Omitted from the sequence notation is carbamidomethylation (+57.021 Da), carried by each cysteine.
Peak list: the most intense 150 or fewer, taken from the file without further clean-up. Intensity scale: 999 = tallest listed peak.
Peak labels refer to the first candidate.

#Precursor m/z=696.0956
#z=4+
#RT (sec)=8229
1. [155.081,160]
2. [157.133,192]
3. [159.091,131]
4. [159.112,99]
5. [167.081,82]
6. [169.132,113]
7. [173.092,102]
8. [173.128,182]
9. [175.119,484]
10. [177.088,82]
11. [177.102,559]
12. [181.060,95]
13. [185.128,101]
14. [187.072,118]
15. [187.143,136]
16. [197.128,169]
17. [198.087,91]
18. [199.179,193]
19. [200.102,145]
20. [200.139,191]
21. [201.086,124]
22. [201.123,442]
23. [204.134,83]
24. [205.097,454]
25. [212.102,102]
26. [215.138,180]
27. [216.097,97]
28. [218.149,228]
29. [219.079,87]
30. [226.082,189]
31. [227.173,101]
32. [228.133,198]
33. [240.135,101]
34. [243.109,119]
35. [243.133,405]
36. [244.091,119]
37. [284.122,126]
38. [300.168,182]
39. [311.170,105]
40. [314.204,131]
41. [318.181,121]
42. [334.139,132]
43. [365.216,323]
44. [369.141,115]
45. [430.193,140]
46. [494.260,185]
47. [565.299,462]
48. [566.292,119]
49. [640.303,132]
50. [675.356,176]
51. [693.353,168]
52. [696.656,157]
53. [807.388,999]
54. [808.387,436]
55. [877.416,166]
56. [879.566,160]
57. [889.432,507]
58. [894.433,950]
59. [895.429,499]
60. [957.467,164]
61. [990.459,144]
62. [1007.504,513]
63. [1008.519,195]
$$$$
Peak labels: 218.149 [y2]; 365.216 [y3]; 494.260 [y4]; 565.299 [y5]; 693.353 [y6]; 807.388 [y7]; 894.433 [y8]; 1007.504 [y9]; 205.097 [b2]; 318.181 [b3]; 990.459 [b10]; 200.139 [y2-18]; 201.123 [y2-17]; 675.356 [y6-18]; 877.416 [y8-17]; 300.168 [b3-18]; 177.102 [a2]; 173.092 [AE-28 internal]; 187.143 [TL-28 internal]; 197.128 [TL-18 internal]; 198.087 [GGT-18 internal]; 199.179 [IL-28 internal]; 200.102 [QA internal]; 201.086 [AE internal]; 215.138 [TL internal]; 216.097 [GGT internal]; 226.082 [EN-18 internal]; 227.173 [IL internal]; 228.133 [NL internal]; 243.109 [NQ internal]; 243.133 [IE internal]; 244.091 [EN internal]; 314.204 [ILS internal]; 430.193 [NLSD internal]; 808.387 [y7 iso1]; 895.429 [y8 iso1]
Assignment: GFIEEQAGGTLENLSDILSNQAEFAK
Certainty: 90%
Molecular formula: C121H189N31O44
Calculated mass: 2780.3505 Da
Error: +1.0 ppm
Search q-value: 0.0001

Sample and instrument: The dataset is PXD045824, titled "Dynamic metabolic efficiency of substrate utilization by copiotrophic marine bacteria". Species listed for the study: Alteromonas macleodii and Ruegeria pomeroyi DSS-3. Recorded for this sample: strain: DSS-3; material: cells; medium: acetate. The sample was digested using trypsin. MS instrument: Orbitrap Fusion.